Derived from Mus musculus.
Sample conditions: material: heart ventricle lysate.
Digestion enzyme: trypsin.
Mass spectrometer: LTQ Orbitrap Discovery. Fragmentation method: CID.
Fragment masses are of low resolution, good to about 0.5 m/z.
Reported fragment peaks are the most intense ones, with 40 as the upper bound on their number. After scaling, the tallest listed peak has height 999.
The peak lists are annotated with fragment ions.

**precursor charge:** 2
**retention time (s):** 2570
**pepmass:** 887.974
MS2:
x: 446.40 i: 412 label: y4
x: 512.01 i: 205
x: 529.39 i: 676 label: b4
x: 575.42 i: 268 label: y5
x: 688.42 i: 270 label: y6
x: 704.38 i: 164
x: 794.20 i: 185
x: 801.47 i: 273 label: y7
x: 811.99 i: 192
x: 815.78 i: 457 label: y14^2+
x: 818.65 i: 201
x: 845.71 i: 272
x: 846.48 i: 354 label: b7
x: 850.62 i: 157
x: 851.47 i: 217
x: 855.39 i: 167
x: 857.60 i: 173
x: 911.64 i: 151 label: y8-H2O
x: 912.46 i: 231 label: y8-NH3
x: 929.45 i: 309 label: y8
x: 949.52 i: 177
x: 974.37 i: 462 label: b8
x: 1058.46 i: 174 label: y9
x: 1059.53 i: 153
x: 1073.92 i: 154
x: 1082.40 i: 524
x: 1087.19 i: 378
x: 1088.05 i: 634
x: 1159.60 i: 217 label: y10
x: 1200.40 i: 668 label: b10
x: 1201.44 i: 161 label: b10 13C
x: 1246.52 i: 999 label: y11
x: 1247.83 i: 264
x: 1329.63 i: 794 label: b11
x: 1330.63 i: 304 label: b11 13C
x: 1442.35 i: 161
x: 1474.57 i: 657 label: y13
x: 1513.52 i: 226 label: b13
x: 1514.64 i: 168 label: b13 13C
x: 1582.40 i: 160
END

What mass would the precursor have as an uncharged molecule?
1773.933 Da, found by subtracting 1.00728 from the m/z and multiplying the difference by 2.

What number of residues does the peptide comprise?
15 residues long.

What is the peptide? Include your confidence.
{"[Carbamidomethyl]-SRVESTEQLIEIASR": 0.85}

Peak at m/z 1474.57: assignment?
The peak at m/z 1474.57 is assigned to y13, which represents the last 13 residues (VESTEQLIEIASR), charge 1+.